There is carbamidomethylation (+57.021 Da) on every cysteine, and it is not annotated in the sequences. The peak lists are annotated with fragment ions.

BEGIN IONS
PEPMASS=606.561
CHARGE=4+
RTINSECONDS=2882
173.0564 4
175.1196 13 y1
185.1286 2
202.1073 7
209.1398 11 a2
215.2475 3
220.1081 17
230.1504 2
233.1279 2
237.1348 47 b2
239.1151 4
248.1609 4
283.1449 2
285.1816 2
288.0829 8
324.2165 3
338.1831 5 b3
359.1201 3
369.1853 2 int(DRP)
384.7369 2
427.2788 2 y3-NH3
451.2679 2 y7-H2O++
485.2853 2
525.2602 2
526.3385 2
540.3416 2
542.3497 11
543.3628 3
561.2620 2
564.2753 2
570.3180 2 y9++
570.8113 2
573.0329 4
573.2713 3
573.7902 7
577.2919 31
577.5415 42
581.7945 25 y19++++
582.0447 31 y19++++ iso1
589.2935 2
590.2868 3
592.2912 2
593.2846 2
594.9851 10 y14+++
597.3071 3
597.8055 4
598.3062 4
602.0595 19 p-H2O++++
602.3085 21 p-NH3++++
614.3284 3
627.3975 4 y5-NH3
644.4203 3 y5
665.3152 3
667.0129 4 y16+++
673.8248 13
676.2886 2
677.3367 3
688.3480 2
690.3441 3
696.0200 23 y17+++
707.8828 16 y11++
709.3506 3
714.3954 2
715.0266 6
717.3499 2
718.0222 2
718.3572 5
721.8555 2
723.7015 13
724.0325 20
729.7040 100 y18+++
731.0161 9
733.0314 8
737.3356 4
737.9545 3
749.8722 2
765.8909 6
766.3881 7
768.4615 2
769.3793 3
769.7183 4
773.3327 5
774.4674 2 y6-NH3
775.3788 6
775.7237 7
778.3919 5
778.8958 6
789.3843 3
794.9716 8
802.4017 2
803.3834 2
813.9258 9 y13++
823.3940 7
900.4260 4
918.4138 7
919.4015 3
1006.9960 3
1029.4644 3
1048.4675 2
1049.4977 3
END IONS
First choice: VHTSTDRPDFQYGQFTVIRR
Estimated confidence: 0.99
Other contenders: none
Modified residues: none; Protein match: Sorting nexin 1 (SNX1, D8LM83); Measured neutral mass: 2422.215 Da; Order not shown by the fragments: T5-D6, P8-D9, F10-Q11, Y12-F15, T16-R19

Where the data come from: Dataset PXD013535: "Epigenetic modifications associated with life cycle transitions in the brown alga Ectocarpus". This sample is of Ectocarpus siliculosus origin. Sample conditions: strain: Ec32; material: histones from isolated nuclei; extract: acid-extracted histones, SDS-PAGE gel band, protease digest. The protease here was trypsin. Precursors were fragmented using HCD; instrument: Q Exactive HF-X.